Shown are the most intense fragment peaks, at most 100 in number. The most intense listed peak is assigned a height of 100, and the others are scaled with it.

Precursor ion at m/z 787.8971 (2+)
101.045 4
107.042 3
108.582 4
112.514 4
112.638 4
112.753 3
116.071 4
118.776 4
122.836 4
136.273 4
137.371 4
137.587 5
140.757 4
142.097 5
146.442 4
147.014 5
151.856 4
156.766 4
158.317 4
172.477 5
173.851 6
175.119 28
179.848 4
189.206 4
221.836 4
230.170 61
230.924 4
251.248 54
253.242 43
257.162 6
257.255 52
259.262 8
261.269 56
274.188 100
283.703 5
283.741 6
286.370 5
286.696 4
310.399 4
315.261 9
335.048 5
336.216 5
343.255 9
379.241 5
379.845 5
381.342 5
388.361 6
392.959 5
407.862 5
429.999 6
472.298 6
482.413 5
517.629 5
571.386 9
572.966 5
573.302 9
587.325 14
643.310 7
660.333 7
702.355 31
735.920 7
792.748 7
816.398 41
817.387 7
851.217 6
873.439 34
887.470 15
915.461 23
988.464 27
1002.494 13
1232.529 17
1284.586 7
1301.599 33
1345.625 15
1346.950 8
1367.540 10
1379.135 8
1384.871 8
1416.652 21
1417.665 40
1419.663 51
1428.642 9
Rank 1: (+229.16)-IEDDNVSPSDVR (prob. 0.99)
Mods: a TMT 6/10/11-plex tag on the N-terminus
Precursor mass error: +0.6 ppm
Source protein: Filamin (MGAL_10B000650, A0A8B6DL76)
Residues: 366-377
Peak assignments:
175.12 → y1
230.17 → tag ion
257.16 → y2-NH3
274.19 → y2
315.26 → a1
343.26 → b1
472.30 → b2
573.30 → y5
587.33 → b3
643.31 → y6-NH3
660.33 → y6
702.36 → b4
816.40 → b5
873.44 → y8
887.47 → a6
915.46 → b6
988.46 → y9
1002.49 → b7
1232.53 → y11
1284.59 → b10-NH3
1301.60 → b10

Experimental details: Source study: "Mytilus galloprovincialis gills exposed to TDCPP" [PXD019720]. The biological source of the sample is Mytilus galloprovincialis. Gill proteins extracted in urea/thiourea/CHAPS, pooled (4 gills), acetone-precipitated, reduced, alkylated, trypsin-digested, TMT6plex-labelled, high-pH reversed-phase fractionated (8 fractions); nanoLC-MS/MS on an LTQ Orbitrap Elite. Sample conditions: run type: fraction series; material: gills; mixed conditions: control, solvent control (acetone) and TDCPP 10 µg/L at 7 and 28 days; extract: high pH reversed-phase peptide fraction; fraction: fraction 1. The proteins underwent trypsin digestion. Instrument used: LTQ Orbitrap Elite.